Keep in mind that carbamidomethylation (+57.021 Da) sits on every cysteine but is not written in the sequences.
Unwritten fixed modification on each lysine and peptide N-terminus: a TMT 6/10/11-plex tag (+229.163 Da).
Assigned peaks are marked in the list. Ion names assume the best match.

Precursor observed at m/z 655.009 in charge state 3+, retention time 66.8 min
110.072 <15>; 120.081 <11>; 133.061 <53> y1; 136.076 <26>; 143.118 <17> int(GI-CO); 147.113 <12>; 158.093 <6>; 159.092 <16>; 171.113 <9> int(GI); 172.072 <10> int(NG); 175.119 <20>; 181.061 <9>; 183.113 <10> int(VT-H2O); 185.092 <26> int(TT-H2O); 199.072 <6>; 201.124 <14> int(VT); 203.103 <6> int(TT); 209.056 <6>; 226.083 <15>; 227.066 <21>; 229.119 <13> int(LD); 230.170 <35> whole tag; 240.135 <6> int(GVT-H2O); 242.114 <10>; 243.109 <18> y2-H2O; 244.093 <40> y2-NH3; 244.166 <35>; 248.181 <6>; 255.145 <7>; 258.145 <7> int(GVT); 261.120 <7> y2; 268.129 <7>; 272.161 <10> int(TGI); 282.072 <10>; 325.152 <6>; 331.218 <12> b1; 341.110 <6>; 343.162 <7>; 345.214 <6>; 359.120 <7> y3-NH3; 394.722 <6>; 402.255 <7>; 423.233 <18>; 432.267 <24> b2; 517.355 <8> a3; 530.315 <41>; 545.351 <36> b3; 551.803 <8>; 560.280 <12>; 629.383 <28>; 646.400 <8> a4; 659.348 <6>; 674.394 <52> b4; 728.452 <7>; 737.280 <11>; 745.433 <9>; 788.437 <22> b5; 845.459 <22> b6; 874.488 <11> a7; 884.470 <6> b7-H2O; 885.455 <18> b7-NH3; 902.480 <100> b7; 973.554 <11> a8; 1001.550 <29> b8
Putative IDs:
#1 TTLENGGVTTTGILDQN | 99%
Explained intensity: 61%
Backbone bonds with an ion: 10 of 16

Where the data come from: In terms of species, the sample is from Drosophila melanogaster. The sample: extract: iPOND streptavidin pull-down of EdU-labelled nascent chromatin; multiplexed conditions: EdU pulse and thymidine chase replicates. The proteins had been digested by trypsin. Tandem mass spectra were obtained by HCD.